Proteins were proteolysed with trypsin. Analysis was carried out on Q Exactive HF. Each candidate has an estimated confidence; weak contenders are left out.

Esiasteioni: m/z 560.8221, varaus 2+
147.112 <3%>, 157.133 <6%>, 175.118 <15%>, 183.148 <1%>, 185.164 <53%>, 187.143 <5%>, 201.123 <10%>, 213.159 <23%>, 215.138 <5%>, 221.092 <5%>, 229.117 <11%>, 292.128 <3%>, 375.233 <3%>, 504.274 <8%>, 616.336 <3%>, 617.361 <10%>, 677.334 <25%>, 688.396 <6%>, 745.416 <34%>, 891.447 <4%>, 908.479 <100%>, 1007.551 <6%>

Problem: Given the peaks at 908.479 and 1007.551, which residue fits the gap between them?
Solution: The difference is 99.072, which corresponds to valine (V), residue mass 99.068.

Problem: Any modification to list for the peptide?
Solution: The answer is no.

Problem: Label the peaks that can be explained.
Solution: 175.118: y1 +R; 375.233: y3 +TV; 688.396: y6 +ALE; 745.416: y7 +G; 908.479: y8 +Y; 1007.551: y9 +V; 213.159: b2 +IV; 617.361: b6; 891.447: y8-NH3; 185.164: a2; 201.123: internal TV; 221.092: internal YG; 292.128: internal YGA

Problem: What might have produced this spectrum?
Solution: IVYGALETVR (high)

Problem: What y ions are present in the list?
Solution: y1, y3, y6, y7, y8 and y9.